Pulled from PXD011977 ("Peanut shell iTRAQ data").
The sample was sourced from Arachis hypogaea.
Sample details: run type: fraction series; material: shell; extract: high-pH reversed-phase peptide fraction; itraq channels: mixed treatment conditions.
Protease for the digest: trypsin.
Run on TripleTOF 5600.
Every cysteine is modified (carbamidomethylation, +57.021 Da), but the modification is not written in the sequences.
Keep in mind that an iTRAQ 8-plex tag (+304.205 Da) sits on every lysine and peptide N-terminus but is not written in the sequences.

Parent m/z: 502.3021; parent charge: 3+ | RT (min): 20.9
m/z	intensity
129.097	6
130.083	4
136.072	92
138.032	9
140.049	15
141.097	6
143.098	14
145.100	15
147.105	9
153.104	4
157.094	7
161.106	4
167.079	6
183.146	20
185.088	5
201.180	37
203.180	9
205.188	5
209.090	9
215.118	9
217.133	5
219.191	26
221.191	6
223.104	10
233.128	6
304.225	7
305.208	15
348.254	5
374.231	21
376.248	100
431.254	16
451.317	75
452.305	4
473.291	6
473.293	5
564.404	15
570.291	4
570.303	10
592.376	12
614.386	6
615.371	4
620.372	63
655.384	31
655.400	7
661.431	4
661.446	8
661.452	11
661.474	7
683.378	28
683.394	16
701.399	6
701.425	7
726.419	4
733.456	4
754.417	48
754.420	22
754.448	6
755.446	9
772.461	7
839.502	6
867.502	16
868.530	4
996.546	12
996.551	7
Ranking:
- APFIASYK (confident)
Modified residues: only the fixed ones | Elemental formula: C58[13C]14H113N15[15N]2O17 | Explained intensity: 32% | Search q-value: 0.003
Peaks accounted for:
348.254 → a1+
376.248 → b1+
451.317 → y1+
473.293 → b2+
592.376 → a3+
614.386 → y2+
620.372 → b3+
683.394 → y3-H2O+
701.425 → y3+
733.456 → b4+
754.448 → y4-H2O+
772.461 → y4+